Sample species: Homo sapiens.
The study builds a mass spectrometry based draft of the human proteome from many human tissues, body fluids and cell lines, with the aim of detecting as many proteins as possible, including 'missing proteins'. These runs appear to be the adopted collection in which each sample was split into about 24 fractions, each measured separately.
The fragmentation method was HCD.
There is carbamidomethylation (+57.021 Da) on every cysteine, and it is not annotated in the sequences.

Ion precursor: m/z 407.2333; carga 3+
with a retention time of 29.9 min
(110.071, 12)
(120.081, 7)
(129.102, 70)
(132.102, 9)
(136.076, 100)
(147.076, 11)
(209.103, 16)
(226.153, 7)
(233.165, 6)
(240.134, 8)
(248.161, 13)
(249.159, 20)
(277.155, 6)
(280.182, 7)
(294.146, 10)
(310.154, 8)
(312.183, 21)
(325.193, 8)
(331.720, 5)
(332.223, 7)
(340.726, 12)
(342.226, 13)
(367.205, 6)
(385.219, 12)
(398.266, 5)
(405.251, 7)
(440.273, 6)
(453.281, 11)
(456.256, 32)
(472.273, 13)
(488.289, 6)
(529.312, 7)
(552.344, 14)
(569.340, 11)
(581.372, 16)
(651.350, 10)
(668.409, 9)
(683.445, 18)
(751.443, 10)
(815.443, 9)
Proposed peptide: YLKM[Oxidation]VIAHTK (prob. 0.99)
Modified residues: oxidation on M4
Chemical formula: C56H94N14O14S
Error: -1.1 ppm
Organism: Homo sapiens
Observed mass: 1218.678 Da
Order taken from the database: Y1-L2, T9-K10
Assignments: {"136.076": "immonium Y", "129.102": "y1-H2O", "456.256": "y4", "249.159": "a2", "209.103": "int. AH", "472.273": "y8++", "248.161": "y2", "385.219": "y3", "110.071": "immonium H", "569.340": "y5", "651.350": "b5", "751.443": "y7-CH4SO", "668.409": "y6", "815.443": "y7", "310.154": "int. AHT", "405.251": "b3", "277.155": "b2", "488.289": "b4-CH4SO", "440.273": "y8-CH4SO++", "367.205": "y3-H2O"}